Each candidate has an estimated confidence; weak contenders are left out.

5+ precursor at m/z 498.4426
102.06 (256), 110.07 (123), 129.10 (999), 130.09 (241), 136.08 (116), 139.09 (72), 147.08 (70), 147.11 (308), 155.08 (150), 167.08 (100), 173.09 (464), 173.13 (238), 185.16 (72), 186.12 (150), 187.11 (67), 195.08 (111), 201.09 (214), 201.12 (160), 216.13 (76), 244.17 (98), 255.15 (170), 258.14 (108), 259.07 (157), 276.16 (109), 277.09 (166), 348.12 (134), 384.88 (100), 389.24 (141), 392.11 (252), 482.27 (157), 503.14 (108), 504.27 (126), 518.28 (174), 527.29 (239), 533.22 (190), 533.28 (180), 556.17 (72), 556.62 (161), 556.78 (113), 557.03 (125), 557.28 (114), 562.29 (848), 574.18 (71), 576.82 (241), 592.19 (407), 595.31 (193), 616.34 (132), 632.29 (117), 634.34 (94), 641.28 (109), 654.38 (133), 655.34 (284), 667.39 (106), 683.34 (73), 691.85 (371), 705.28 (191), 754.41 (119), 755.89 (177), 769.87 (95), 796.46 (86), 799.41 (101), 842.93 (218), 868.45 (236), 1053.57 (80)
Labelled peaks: immonium E 102.06; immonium H 110.07; y1-H2O 129.10; y1-NH3 130.09; y1 147.11; a2 173.09; int. GK 186.12; int. VS 187.11; b2 201.09; int. SK 216.13; y2-H2O 258.14; int. EM[+15.9949]-H2O 259.07; y2 276.16; int. EM[+15.9949] 277.09; b3 348.12; y10+++ 384.88; y3 389.24; int. M[+15.9949]ED 392.11; y13+++ 504.27; y4 518.28; y9++ 527.29; y14+++ 533.28; y15+++ 562.29; b5-H2O 574.18; y10++ 576.82; b5 592.19; y16+++ 595.31; y11++ 634.34; b6-CH4SO 641.28; y5 655.34; y12++ 691.85; b6 705.28; y6 754.41; y13++ 755.89; y14++ 799.41; y15++ 842.93; y7 868.45; y9 1053.57
Possible peptides:
1. AEM[+15.9949]EDLVSSKDDVGKNVHELEK, probability 99%
Chemical formula: C103H170N28O41S
Monoisotopic mass: 2487.1799 Da
Mass error: -1.3 ppm
Share of listed intensity explained: 73%
Cleavages seen: 18 of 21
Protein match: Myosin-11 (MYH11, P35749)
Location: 1511-1532
Organism: Homo sapiens

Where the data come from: The sample material stems from Homo sapiens. Sample conditions: material: right atrium biopsy; clinical group: mitral valve regurgitation; fraction: 1. Proteolysis: trypsin. Setup: Q Exactive, HCD.